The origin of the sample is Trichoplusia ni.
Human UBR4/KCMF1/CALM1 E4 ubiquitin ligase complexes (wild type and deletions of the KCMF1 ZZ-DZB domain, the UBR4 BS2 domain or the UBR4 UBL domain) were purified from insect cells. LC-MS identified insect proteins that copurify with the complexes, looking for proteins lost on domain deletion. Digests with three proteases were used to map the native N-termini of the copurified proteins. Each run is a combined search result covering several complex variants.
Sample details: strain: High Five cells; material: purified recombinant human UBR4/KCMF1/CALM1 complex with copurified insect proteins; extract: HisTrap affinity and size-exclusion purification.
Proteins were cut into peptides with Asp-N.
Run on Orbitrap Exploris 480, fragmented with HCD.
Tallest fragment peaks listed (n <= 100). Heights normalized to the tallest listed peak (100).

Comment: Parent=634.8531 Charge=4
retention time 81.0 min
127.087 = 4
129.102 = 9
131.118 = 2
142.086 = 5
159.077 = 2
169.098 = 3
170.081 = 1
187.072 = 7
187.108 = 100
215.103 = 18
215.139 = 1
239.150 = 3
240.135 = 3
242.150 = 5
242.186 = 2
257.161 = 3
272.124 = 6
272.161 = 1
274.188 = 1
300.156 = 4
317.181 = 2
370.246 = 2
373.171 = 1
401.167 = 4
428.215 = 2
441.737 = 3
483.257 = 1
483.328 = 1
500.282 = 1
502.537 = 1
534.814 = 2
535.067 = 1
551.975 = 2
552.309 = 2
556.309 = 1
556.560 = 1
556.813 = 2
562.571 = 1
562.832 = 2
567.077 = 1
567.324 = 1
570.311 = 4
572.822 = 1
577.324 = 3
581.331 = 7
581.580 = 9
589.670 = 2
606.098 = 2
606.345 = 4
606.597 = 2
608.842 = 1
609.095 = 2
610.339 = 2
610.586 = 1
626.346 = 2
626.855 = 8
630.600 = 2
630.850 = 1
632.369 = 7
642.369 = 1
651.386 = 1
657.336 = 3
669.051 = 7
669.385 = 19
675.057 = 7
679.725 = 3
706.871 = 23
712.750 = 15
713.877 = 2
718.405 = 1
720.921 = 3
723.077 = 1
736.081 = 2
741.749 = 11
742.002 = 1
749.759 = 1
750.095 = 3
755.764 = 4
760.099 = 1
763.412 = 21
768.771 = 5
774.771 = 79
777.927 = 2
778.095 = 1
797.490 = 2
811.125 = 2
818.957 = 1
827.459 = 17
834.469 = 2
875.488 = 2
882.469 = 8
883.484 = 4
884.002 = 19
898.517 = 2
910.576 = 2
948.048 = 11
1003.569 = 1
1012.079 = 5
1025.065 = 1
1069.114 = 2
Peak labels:
| m/z | ion |
|---|---|
| 274.19 | y2 |
| 500.28 | y4 |
| 882.47 | y8 |
| 441.74 | y8++ |
| 570.31 | y10++ |
| 626.86 | y11++ |
| 706.87 | y12++ |
| 763.41 | y13++ |
| 827.46 | y14++ |
| 551.98 | y14+++ |
| 884.00 | y15++ |
| 589.67 | y15+++ |
| 948.05 | y16++ |
| 632.37 | y16+++ |
| 1012.08 | y17++ |
| 675.06 | y17+++ |
| 712.75 | y18+++ |
| 755.76 | y19+++ |
| 567.08 | y19++++ |
| 774.77 | y20+++ |
| 581.33 | y20++++ |
| 606.10 | y21++++ |
| 215.10 | b2 |
| 272.12 | b3 |
| 401.17 | b4 |
| 883.48 | b8 |
| 257.16 | y2-NH3 |
| 483.26 | y4-NH3 |
| 875.49 | y15-NH3++ |
| 1003.57 | y17-NH3++ |
| 818.96 | b14-H2O++ |
| 187.11 | a2 |
| 373.17 | a4 |
| 630.60 | precursor-NH3++++ |
| 159.08 | internal GE-CO |
| 187.07 | internal GE |
| 215.14 | internal LT |
| 242.15 | internal IQ |
| 242.19 | internal KL |
| 300.16 | internal GEI |
| 370.25 | internal IQK |
| 428.22 | internal GEIQ |
| 483.33 | internal IQKL |
| 552.31 | y14+++ 13C |
| 567.32 | y19++++ 13C |
| 581.58 | y20++++ 13C |
| 606.35 | y21++++ 13C |
| 606.60 | y21++++ 13C2 |
| 630.85 | precursor-NH3++++ 13C |
Best hit: DVGEIQKLKIC[Carbamidomethyl]LTRPPSTPERV (very high)
Formula: C110H190N32O34S
Monoisotopic mass: 2535.3843 Da
Precursor error: -0.4 ppm
Bond coverage: 15 of 21
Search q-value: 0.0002
Organism: Trichoplusia ni
Order not shown by the fragments: T13-R14, P15-T18, P19-E20, R21-V22